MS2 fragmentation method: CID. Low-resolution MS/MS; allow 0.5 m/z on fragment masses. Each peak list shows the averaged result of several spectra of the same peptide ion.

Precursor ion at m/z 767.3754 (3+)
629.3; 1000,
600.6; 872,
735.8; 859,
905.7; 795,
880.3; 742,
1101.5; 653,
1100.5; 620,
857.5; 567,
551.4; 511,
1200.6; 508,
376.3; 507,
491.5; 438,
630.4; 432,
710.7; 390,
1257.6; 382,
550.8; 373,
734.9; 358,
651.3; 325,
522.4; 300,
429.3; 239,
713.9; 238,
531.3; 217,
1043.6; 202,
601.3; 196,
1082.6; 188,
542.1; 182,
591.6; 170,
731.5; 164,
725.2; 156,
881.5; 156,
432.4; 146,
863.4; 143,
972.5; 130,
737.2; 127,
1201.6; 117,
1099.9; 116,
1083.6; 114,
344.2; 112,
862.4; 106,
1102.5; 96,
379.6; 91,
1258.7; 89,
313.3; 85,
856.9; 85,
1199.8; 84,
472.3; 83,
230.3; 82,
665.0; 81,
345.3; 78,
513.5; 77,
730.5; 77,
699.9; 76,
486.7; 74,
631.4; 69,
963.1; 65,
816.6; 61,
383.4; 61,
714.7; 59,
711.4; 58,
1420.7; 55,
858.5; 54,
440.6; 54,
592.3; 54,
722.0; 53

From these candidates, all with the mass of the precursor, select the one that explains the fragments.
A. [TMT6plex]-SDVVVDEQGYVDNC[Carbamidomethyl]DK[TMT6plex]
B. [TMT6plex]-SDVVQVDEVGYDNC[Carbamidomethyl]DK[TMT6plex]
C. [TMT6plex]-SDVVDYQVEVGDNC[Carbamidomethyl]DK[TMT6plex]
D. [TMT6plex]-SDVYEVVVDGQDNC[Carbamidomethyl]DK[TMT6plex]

B, peptide [TMT6plex]-SDVVQVDEVGYDNC[Carbamidomethyl]DK[TMT6plex]. b and y ions that find a matching peak: 13 for A, 23 for B, 10 for C and 9 for D.

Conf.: 99%
Identified fragments:
y1: 376.3
y2: 491.5
y3: 651.3
y4^2: 383.4
y5: 880.3
y5^2: 440.6
y6: 1043.6
y6^2: 522.4
y7: 1100.5
y8: 1199.8
y8^2: 600.6
y9^2: 665.0
b2: 432.4
b3: 531.3
b6: 857.5
b6^2: 429.3
b7: 972.5
b7^2: 486.7
b8: 1101.5
b8^2: 551.4
b9: 1200.6
b9^2: 601.3
b10: 1257.6
b10^2: 629.3
b11: 1420.7
b11^2: 710.7
b14^2: 905.7
b15^2: 963.1
y5-18: 862.4
y5-17: 863.4
y7-18: 1082.6
b13-18^2: 816.6
a5: 730.5
b6 iso1: 858.5
y5 iso1: 881.5
y7-18 iso1: 1083.6
b8 iso1: 1102.5
b9 iso1: 1201.6
b10 iso1: 1258.7